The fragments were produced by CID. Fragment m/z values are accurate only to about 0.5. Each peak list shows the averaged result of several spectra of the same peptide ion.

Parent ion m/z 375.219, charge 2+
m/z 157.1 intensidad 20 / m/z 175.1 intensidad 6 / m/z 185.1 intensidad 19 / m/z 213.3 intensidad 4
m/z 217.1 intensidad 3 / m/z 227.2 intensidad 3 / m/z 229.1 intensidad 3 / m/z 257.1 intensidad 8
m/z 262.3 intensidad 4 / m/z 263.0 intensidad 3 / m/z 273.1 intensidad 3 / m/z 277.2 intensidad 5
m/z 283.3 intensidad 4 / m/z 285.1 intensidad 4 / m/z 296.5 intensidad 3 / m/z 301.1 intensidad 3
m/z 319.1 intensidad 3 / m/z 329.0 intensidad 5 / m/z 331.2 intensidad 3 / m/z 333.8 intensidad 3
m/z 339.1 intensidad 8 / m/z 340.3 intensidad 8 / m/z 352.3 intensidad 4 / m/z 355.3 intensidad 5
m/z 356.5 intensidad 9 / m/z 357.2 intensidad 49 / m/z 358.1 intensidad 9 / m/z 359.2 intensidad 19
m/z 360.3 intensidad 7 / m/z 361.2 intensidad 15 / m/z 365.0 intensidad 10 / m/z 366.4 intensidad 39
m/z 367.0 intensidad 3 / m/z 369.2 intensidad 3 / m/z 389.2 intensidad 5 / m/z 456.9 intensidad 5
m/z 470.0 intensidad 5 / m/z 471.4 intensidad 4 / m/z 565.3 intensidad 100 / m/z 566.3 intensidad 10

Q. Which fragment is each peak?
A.
m/z 157.1: a2 or y1-H2O
m/z 175.1: y1
m/z 185.1: b2
m/z 361.2: y3
m/z 366.4: precursor-H2O++
m/z 389.2: b4
m/z 565.3: y5
m/z 566.3: y5 isotope

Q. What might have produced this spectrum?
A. AIGFVSR
How sure: fairly confident
Next best: n/a